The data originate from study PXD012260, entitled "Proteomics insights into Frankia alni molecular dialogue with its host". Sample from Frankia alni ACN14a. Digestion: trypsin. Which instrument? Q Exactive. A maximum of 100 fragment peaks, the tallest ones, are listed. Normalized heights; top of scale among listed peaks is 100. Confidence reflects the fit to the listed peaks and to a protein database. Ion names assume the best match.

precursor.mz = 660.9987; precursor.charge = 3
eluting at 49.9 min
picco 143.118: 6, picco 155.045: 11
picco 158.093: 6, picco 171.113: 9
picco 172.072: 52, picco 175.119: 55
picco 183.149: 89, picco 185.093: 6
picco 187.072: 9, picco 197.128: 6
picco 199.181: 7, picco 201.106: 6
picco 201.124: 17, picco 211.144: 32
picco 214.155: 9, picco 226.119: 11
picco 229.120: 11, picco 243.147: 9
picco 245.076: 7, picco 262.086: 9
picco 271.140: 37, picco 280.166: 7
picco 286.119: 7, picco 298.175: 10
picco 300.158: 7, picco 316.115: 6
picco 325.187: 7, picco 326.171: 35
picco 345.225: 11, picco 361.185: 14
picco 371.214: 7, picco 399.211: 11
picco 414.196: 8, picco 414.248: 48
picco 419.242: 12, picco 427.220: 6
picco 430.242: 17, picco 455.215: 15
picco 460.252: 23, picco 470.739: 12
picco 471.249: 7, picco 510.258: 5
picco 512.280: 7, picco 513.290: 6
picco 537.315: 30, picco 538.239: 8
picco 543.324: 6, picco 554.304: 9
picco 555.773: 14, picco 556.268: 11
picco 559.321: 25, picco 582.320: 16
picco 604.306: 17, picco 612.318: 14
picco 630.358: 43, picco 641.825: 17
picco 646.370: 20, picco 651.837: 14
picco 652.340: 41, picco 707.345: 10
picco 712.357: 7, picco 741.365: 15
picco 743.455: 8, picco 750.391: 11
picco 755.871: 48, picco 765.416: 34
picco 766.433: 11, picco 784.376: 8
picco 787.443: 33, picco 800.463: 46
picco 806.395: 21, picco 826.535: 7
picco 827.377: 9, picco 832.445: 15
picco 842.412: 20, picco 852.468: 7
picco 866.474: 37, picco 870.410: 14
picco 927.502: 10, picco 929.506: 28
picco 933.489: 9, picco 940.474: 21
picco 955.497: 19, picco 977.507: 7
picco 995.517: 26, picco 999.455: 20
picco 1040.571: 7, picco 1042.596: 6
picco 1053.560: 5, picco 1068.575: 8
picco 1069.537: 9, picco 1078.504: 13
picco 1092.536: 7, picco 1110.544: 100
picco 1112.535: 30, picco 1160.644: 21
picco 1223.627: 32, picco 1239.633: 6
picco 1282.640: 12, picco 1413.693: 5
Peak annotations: y(1) 175.119, y(3) 345.225, y(4) 460.252, y(6) 604.306, y(7) 741.365, y(8) 870.410, y(9) 999.455, y(10) 1112.535, y(12) 1282.640, y(12)++ 641.825, y(13) 1413.693, y(13)++ 707.345, y(14)++ 755.871, y(15)++ 806.395, b(2) 172.072, b(3) 271.140, y(1)-NH3 158.093, b(2)-NH3 155.045, a(3) 243.147, internal VTP-H2O 280.166, internal VTP 298.175
Best match: GNVVTPMGLLEEHGSDAVR - 99%
Modifications: none | Calculated monoisotopic mass: 1979.9735 Da | Explained intensity: 25% | Bonds covered: 14 of 18 | Neutral mass: 1979.974 Da | Order not fixed by the main ion series: G1-N2, G8-L9, G14-S15, A17-V18